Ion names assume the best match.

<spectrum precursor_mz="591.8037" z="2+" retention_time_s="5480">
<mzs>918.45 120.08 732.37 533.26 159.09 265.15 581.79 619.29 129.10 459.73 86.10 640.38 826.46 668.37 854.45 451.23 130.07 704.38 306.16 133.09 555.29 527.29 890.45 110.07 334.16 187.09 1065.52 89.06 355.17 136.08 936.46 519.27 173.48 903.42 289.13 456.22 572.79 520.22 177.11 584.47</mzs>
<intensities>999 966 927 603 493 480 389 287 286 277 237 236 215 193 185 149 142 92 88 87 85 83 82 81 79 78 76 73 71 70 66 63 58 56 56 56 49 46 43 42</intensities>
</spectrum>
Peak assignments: 265.15 y2 +FV | 451.23 y3 +W | 520.22 b4 | 619.29 b5 +V | 732.37 b6 +I | 918.45 b7 +W | 459.73 b7²⁺ | 1065.52 b8 +F | 533.26 b8²⁺ | 355.17 b3-CH4SO | 456.22 b4-CH4SO | 555.29 b5-CH4SO | 668.37 b6-CH4SO | 854.45 b7-CH4SO | 704.38 a6 | 890.45 a7 | 306.16 int. WF-CO | 334.16 int. WF | 86.10 Imm-L/I | 120.08 Imm-F | 159.09 Imm-W
Peptide candidates:
#1 RM[Oxidation]DTVIWFV - almost certain, 99%
Theoretical neutral mass: 1181.5903 Da
Error: +2.1 ppm
Explained intensity: 75%
Bonds covered: 5 of 8
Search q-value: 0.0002
Protein match: Sulfate transporter (SLC26A2, P50443)
Residues: 509-517
Taxon: Homo sapiens

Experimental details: The sample material stems from Homo sapiens. Sample details: run type: fraction series; strain: SK-N-MC expressing HLA-A*02:01; material: cells; health: Ewing sarcoma; treatment: interferon gamma; dose: 100 IU/mL; time: 24 h; extract: HLA class I peptides (bb7.2 immunoprecipitation); fraction: 5. No protease was used to prepare these peptides. The instrument was Orbitrap Fusion, and the fragmentation method was HCD.